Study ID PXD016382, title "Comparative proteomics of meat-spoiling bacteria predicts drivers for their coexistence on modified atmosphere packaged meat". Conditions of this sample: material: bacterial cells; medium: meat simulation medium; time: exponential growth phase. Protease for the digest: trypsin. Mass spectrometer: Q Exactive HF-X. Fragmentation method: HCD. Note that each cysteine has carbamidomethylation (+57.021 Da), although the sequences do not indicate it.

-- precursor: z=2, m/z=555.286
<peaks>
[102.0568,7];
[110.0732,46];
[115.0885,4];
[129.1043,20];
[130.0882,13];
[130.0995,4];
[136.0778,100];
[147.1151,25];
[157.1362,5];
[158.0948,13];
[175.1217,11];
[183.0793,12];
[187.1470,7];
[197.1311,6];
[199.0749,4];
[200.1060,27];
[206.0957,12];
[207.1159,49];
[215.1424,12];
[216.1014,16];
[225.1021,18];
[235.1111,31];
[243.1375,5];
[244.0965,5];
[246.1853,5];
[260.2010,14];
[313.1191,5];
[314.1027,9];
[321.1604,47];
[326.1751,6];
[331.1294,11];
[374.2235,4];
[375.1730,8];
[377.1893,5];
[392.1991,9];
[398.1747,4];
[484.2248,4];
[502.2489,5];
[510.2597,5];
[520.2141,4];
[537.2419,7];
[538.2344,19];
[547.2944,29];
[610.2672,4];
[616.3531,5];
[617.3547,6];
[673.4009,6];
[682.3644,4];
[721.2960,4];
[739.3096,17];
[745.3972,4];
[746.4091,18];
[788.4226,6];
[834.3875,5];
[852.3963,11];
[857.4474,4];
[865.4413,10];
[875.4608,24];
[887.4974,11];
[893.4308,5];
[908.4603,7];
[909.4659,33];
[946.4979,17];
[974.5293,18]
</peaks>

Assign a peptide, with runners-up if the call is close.
#1 YAEDNTGIVK	almost certain

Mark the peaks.
102.0568 (imm. E), 129.1043 (y1-H2O), 130.0882 (y1-NH3), 136.0778 (imm. Y), 147.1151 (y1), 207.1159 (a2), 235.1111 (b2), 246.1853 (y2), 313.1191 (int DNT-H2O), 331.1294 (int DNT), 746.4091 (y7), 857.4474 (y8-H2O), 875.4608 (y8), 946.4979 (y9)

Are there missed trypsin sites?
No missed cleavages.

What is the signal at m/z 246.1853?
m/z 246.1853 represents y2, namely the last 2 residues (VK), charge 1+.